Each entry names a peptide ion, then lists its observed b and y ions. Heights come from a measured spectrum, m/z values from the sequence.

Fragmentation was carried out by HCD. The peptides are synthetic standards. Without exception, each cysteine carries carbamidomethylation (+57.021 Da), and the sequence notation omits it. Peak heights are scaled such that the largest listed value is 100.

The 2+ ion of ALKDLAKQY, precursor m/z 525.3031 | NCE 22
182.081	18	y1
185.128	16	b2
310.140	28	y2
313.223	5	b3
370.737	1	b7^2
428.250	23	b4
433.243	100	y7^2
434.766	64	b8^2
438.235	15	y3
489.785	18	y8^2
509.272	18	y4
541.334	19	b5
612.372	24	b6
622.356	13	y5
737.383	40	y6
740.466	44	b7
865.478	25	y7
868.525	7	b8

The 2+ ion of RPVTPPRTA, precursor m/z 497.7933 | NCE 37
191.103	20	y2
254.161	5	b2
271.158	2	y5^2
276.169	4	b5^2
324.695	2	b6^2
347.204	1	y3
353.230	8	b3
402.746	32	b7^2
419.743	10	y8^2
444.257	6	y4
453.269	11	b8^2
454.277	58	b4
541.309	35	y5
551.330	2	b5
642.357	34	y6
648.383	8	b6
741.425	18	y7
838.478	100	y8

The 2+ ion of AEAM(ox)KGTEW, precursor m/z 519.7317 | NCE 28
201.087	99	b2
205.097	93	y1
272.124	14	b3
334.140	5	y2
353.165	1	b7^2
417.687	6	b8^2
419.159	11	b4
419.692	30	y7^2
435.187	1	y3
484.213	5	y8^2
492.209	2	y4
547.254	4	b5
604.276	3	b6
620.304	21	y5
705.324	13	b7
767.339	21	y6
834.366	52	b8
838.376	100	y7
967.419	5	y8

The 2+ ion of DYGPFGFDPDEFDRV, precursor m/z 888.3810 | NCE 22
274.187	4	y2
279.098	3	b2
336.119	4	b3
389.214	4	y3
433.172	2	b4
536.283	7	y4
580.240	13	b5
637.262	9	b6
665.325	4	y5
720.825	61	y12^2
749.336	100	y13^2
780.352	1	y6
784.330	18	b7
829.842	6	b14^2
830.868	4	y14^2
877.405	44	y7
899.357	16	b8
992.432	34	y8
1111.437	1	b10
1139.500	13	y9
1196.522	22	y10
1240.479	2	b11
1343.590	3	y11
1440.643	3	y12
1497.664	3	y13
1502.575	1	b13

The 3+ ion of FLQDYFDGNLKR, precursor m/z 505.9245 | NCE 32
175.119	38	y1
208.653	1	y3^2
261.160	27	b2
265.674	3	y4^2
294.185	32	y5^2
303.214	15	y2
351.698	21	y6^2
389.218	4	b3
416.298	14	y3
425.233	49	y7^2
504.245	3	b4
506.764	37	y8^2
530.341	9	y4
564.278	36	y9^2
587.362	92	y5
628.307	27	y10^2
684.849	10	y11^2
702.389	100	y6
849.458	72	y7
1012.521	33	y8
1127.548	23	y9

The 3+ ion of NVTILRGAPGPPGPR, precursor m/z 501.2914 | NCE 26
214.119	8	b2
262.153	3	y5^2
315.166	1	b3
339.190	5	y7^2
426.246	4	y4
481.270	1	y10^2
523.299	2	y5
537.812	6	y11^2
580.320	2	y6
594.354	9	y12^2
644.878	100	y13^2
677.373	6	y7
694.412	3	y14^2
825.494	2	b8

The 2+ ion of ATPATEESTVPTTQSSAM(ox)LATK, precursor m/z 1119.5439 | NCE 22
248.160	2	y2
270.145	1	b3
319.198	4	y3
432.282	1	y4
571.272	2	b6
579.317	1	y5
700.315	6	b7
737.386	1	y7
787.347	5	b8
824.418	4	y8
888.395	6	b9
987.463	34	b10
1033.502	25	y20^2
1053.525	1	y10
1251.625	100	y12
1350.693	7	y13
1451.741	4	y14
1538.773	4	y15
1667.816	2	y16

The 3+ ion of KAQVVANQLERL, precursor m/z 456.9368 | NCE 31
132.102	2	y1
200.139	10	b2
263.671	10	b5^2
265.668	3	y4^2
288.203	20	y2
328.198	14	b3
329.698	1	y5^2
356.211	6	b7^2
386.719	2	y6^2
417.246	100	y3
420.240	5	b8^2
427.266	73	b4
526.335	53	b5
530.330	79	y4
597.372	31	b6
658.388	19	y5
711.415	9	b7
772.431	12	y6
839.473	9	b8
843.468	8	y7

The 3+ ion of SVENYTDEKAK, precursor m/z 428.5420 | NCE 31
147.113	26	y1
187.108	55	b2
218.150	23	y2
238.147	3	y4^2
316.150	4	b3
346.185	6	y6^2
346.245	22	y3
427.716	21	y7^2
430.193	5	b4
475.287	33	y4
484.738	12	y8^2
549.259	24	y9^2
590.314	63	y5
593.257	4	b5
598.793	3	y10^2
691.362	100	y6
854.425	51	y7
968.468	10	y8

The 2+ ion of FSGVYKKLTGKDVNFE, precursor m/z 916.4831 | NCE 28
148.060	3	y1
235.108	12	b2
292.129	20	b3
295.129	26	y2
391.198	23	b4
409.172	13	y3
508.240	6	y4
554.261	12	b5
605.353	9	b11^2
623.267	2	y5
639.856	5	y11^2
662.867	16	b12^2
682.356	8	b6
712.401	38	b13^2
721.388	15	y12^2
751.362	5	y6
769.422	72	b14^2
770.922	4	y13^2
799.433	15	y14^2
808.384	17	y7
810.451	19	b7
842.949	100	y15^2
909.431	24	y8
923.535	22	b8
1022.515	19	y9
1024.583	16	b9
1081.604	4	b10
1150.610	25	y10
1209.699	10	b11
1278.705	15	y11
1324.726	9	b12
1423.794	12	b13
1441.769	12	y12
1537.837	3	b14

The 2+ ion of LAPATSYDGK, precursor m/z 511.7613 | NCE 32
147.113	1	y1
185.128	11	b2
204.134	23	y2
319.161	5	y3
419.701	100	y8^2
455.219	2	y9^2
482.225	5	y4
569.257	11	y5
670.304	42	y6
741.341	31	y7
838.394	32	y8
909.431	2	y9

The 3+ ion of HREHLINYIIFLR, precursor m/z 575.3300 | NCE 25
175.119	7	y1
274.681	2	y4^2
280.638	14	b4^2
288.203	2	y2
337.180	68	b5^2
393.722	89	b6^2
435.271	22	y3
450.744	66	b7^2
532.275	100	b8^2
548.355	70	y4
560.269	22	b4
588.817	44	b9^2
645.359	17	b10^2
661.440	52	y5
673.353	21	b5
718.893	6	b11^2
786.437	11	b6
824.503	32	y6
900.480	3	b7
938.546	84	y7
1051.630	16	y8
1164.714	2	y9

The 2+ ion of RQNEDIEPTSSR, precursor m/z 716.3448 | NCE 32
175.119	25	y1
262.151	4	y2
285.167	4	b2
349.183	5	y3
528.253	14	b4
547.283	85	y5
643.279	100	b5
676.326	8	y6
756.363	13	b6
789.410	81	y7
885.406	92	b7
904.437	16	y8
1033.480	3	y9
1083.506	10	b9
1147.523	10	y10
1170.539	5	b10
1257.571	14	b11
1275.581	20	y11